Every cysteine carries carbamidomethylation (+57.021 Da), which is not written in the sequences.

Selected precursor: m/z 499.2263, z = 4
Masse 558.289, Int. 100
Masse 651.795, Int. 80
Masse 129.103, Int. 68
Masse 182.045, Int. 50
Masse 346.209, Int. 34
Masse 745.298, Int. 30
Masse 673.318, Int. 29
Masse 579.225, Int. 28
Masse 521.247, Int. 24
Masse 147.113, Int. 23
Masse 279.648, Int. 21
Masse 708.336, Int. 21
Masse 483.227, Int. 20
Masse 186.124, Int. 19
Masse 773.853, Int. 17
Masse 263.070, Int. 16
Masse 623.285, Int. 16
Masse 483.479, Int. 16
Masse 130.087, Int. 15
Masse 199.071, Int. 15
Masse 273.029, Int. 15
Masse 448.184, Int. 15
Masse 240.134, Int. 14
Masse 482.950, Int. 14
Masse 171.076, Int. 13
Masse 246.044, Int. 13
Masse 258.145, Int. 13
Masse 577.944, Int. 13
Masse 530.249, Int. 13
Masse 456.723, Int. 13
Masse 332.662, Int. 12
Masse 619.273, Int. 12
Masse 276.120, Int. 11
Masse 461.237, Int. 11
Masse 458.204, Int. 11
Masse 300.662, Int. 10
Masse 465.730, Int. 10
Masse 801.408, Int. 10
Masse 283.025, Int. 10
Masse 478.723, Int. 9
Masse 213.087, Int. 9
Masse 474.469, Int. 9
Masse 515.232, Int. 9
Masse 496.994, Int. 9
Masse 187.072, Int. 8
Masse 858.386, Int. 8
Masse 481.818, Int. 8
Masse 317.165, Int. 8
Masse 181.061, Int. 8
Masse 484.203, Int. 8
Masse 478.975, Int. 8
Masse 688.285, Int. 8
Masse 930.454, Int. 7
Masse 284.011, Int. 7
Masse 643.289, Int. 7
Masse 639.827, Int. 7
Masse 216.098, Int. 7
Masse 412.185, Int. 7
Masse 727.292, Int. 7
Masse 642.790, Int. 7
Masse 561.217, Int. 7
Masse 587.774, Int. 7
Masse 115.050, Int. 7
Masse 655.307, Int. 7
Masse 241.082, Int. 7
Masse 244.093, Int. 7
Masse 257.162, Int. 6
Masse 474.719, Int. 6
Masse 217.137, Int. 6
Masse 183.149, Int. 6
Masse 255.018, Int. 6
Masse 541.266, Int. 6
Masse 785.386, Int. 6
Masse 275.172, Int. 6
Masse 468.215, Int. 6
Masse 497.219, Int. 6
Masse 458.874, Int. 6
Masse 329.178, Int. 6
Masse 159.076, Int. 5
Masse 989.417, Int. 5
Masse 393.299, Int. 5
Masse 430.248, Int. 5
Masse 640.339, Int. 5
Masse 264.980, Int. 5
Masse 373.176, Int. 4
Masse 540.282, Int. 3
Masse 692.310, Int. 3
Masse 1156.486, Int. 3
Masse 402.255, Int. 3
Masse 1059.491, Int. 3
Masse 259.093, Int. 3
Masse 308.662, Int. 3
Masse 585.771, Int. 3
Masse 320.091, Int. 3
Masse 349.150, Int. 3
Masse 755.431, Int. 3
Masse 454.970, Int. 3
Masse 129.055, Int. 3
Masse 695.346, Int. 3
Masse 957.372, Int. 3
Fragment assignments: 558.289 y5, 651.795 y12(2+), 129.103 y1-H2O, 346.209 y3, 673.318 y6, 579.225 b5, 521.247 y9-H2O(2+), 147.113 y1, 279.648 y5(2+), 708.336 y13(2+), 483.227 precursor-CH4SO(4+), 186.124 int. GK, 773.853 y14(2+), 263.070 b2, 623.285 y11(2+), 483.479 precursor-CH4SO(4+) M+1, 130.087 y1-NH3, 199.071 b2-CH4SO, 448.184 b4, 258.145 y2-NH3, 577.944 y16(3+), 530.249 y9(2+), 456.723 y8-H2O(2+), 461.237 y4, 465.730 y8(2+), 801.408 y7, 213.087 int. DP, 515.232 b5-CH4SO, 187.072 int. GE, 317.165 int. GKM, 930.454 y8, 643.289 y12-NH3(2+), 412.185 int. PDAQ, 642.790 y12-H2O(2+), 561.217 b5-H2O, 115.050 int. GG, 655.307 y6-H2O, 241.082 int. EE-H2O, 244.093 int. GGE, 257.162 y2-H2O, 541.266 y5-NH3, 275.172 y2, 329.178 y3-NH3, 159.076 int. GE-CO, 430.248 int. GKML, 540.282 y5-H2O, 692.310 b6, 1059.491 y9, 259.093 int. EE, 585.771 y10-H2O(2+), 320.091 b3
Proposed peptides:
1. DM[+15.9949]GKMLGGEEEKDPDAQK | 99%
Modified residues: oxidation on M2
Share of listed intensity explained: 66%
Source protein: Complexin-2 (CPLX2, Q6PUV4)
Neutral mass: 1992.876 Da
Residues the ladder does not order: D1-M2, G8-E9

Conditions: Sampled organism(s): Homo sapiens. Cleaved with trypsin. Fragmentation method: HCD.